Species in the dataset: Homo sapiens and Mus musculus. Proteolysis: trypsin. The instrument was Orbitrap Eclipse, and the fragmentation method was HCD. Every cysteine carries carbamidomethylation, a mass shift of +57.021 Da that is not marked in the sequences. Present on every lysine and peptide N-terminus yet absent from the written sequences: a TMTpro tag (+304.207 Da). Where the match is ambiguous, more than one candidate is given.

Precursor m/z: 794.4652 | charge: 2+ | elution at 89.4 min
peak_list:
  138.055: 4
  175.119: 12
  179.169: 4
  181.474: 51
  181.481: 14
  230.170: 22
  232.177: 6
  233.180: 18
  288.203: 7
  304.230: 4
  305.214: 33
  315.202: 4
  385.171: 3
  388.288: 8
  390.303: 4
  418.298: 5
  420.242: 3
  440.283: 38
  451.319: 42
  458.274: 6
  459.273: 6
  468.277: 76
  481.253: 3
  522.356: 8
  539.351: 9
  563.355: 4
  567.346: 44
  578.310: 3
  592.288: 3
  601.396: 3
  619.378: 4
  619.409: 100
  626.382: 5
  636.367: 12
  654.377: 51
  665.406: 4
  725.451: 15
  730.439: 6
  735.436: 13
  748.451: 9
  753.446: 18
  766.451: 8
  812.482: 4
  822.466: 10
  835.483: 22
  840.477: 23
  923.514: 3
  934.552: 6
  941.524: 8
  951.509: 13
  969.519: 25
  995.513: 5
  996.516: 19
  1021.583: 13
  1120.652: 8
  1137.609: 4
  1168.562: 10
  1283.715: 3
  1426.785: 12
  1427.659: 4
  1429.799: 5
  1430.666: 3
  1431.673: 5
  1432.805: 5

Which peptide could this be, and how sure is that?
YVSVSEPAK, firm

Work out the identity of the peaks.
305.214,intact tag
385.171,int. SEPA
440.283,a_1
451.319,y_1
468.277,b_1
522.356,y_2
539.351,a_2
567.346,b_2
601.396,y_3-H2O
619.409,y_3
626.382,a_3
636.367,b_3-H2O
654.377,b_3
725.451,a_4
730.439,y_4-H2O
735.436,b_4-H2O
748.451,y_4
753.446,b_4
812.482,a_5
822.466,b_5-H2O
835.483,y_5
840.477,b_5
934.552,y_6
941.524,a_6
951.509,b_6-H2O
969.519,b_6
1021.583,y_7
1120.652,y_8
1137.609,b_8

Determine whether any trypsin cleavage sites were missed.
No.

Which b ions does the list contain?
b1, b2, b3, b4, b5, b6 and b8.

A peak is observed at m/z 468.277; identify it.
That peak, m/z 468.277, is b_1: the first residue (Y), charge 1+.